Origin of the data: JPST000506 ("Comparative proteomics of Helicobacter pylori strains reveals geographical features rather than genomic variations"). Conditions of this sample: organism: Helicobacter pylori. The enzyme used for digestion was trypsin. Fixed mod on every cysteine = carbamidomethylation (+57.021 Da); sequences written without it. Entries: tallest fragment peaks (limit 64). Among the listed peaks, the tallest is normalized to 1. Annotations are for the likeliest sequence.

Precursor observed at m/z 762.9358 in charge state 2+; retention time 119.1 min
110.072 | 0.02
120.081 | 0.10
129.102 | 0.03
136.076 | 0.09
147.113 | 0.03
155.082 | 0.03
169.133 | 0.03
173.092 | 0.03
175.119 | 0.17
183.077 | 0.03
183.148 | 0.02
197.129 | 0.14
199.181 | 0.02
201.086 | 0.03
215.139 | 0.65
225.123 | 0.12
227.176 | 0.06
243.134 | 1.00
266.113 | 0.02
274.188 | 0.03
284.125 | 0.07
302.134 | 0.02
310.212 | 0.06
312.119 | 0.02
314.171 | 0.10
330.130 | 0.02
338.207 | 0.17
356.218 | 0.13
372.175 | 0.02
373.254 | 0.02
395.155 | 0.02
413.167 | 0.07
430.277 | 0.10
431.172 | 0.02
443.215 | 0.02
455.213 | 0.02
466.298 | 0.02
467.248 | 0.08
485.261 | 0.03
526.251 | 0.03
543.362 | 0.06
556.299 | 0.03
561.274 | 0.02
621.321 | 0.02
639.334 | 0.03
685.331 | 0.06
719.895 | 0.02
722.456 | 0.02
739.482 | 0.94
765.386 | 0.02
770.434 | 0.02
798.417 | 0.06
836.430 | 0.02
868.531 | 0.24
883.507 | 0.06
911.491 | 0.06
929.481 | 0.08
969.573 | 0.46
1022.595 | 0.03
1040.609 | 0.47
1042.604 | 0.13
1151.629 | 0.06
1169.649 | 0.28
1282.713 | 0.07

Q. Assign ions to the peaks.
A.
175.119,y1 +R
274.188,y2 +V
373.254,y3 +V
430.277,y4 +G
543.362,y5 +L
739.482,y7 +PV
868.531,y8 +E
969.573,y9 +T
1040.609,y10 +A
1169.649,y11 +E
243.134,b2 +EL
356.218,b3 +L
485.261,b4 +E
556.299,b5 +A
722.456,y7-NH3
1022.595,y10-H2O
225.123,b2-H2O
338.207,b3-H2O
467.248,b4-H2O
639.334,b6-H2O
215.139,a2
155.082,AT-H2O internal
169.133,PV-CO internal
173.092,AT internal
183.077,EA-H2O internal
197.129,PV internal
199.181,LL-CO internal
201.086,EA internal
227.176,LL internal
284.125,EAT-H2O internal
302.134,EAT internal
310.212,PVL internal
314.171,LEA internal

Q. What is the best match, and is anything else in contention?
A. ELLEATEPVLGVVR [99%]